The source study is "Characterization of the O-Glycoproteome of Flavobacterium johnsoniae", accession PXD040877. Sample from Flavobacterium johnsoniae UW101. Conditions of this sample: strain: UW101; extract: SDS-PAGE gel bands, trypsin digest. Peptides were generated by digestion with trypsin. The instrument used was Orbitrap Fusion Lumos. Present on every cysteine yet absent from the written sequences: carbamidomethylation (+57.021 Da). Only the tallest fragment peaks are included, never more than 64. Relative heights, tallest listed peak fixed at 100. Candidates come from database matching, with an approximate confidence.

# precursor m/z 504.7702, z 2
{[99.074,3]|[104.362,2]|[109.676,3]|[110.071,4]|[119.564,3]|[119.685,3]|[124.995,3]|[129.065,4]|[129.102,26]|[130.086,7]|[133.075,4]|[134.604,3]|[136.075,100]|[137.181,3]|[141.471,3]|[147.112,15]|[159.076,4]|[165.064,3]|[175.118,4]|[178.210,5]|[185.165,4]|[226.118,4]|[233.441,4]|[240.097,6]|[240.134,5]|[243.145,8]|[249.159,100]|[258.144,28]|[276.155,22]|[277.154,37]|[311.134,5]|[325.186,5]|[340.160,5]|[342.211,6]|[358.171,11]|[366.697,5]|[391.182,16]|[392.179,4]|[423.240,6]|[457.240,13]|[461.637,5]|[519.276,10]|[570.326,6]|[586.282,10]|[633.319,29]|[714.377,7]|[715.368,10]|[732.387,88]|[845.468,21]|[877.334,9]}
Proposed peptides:
#1 YLVNKDEK [99%]
PTMs: none
Formula: C45H73N11O15
Calculated mass: 1007.5288 Da
Error: -2.9 ppm
Cleavages seen: 7 of 7
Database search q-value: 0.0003
Protein: Hypothetical lipoprotein (Fjoh_4082, A5FCI3)
Position in protein: 179-186
Organism: Flavobacterium johnsoniae
Precursor neutral mass: 1007.526 Da
Order taken from the database: none
Explained peaks: 147.112 y1, 276.155 y2, 391.182 y3, 519.276 y4, 633.319 y5, 732.387 y6, 366.697 y6++, 845.468 y7, 423.240 y7++, 277.154 b2, 129.102 y1-H2O, 130.086 y1-NH3, 258.144 y2-H2O, 714.377 y6-H2O, 249.159 a2, 243.145 NK internal, 342.211 VNK internal, 358.171 NKD internal, 457.240 VNKD internal, 136.075 immonium Y